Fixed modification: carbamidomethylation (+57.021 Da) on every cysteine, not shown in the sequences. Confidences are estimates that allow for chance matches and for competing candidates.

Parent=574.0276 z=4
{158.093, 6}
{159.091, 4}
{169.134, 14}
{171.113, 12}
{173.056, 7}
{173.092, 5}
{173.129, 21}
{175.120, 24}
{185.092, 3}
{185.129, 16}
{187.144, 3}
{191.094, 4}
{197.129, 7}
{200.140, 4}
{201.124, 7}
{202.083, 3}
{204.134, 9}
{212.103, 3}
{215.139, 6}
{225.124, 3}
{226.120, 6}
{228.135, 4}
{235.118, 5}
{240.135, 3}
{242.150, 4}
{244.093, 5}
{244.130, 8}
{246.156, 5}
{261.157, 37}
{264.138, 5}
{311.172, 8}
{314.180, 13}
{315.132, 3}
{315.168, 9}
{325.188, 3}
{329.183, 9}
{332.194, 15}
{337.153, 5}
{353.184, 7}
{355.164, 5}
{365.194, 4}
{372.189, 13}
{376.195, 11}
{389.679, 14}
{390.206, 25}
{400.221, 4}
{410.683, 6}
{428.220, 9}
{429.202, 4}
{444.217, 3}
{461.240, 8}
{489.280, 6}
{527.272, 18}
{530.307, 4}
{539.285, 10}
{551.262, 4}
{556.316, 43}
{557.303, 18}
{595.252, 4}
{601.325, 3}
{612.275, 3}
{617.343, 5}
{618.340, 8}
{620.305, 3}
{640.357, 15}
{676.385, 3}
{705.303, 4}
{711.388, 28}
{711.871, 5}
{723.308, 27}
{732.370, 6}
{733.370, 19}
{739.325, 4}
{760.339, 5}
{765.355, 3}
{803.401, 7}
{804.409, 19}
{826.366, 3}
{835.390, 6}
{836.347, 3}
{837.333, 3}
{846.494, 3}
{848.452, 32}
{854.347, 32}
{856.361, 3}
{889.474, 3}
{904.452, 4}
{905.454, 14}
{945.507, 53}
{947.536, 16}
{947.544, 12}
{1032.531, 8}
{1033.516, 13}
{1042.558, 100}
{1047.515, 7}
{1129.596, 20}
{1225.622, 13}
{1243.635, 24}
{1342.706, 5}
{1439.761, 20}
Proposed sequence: N[+0.9840]GGEVHQMPVNSPPHAIHGTGR
Probability: 95%
PTMs: deamidation on N1
Chemical formula: C96H149N33O31S
Monoisotopic mass: 2292.0818 Da
Share of listed intensity explained: 50%
Bond coverage: 16 of 21
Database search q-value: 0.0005
Neutral mass: 2292.081 Da
Order not shown by the fragments: N1-G2, E4-H6, G19-G21
Fragment matches: y1-NH3 (158.093); PV-CO internal (169.134); b2 (173.056); y1 (175.120); SP internal (185.092); AI internal (185.129); PV internal (197.129); a3 (202.083); PH internal (235.118); GGE internal (244.093); y5++ (264.138); PVN internal (311.172); VHQ internal (365.194); y4 (390.206); y5 (527.272); b6 (595.252); y6 (640.357); b7-H2O (705.303); y7 (711.388); y14-NH3++ (711.871); b7 (723.308); b8-H2O (836.347); b8-NH3 (837.333); y8 (848.452); b8 (854.347); y9 (945.507); y19++ (1032.531); y10 (1042.558); y11 (1129.596); y12-H2O (1225.622); y12 (1243.635); y13 (1342.706); y14 (1439.761)

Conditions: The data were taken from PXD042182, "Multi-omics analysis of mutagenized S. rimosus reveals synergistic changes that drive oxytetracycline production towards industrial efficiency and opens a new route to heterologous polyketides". organism=Streptomyces rimosus subsp. rimosus. Sample details: material: cells. Digestion protease: trypsin. Data acquired on Q Exactive HF. The software merged each recognised isotope cluster into one peak at charge 1.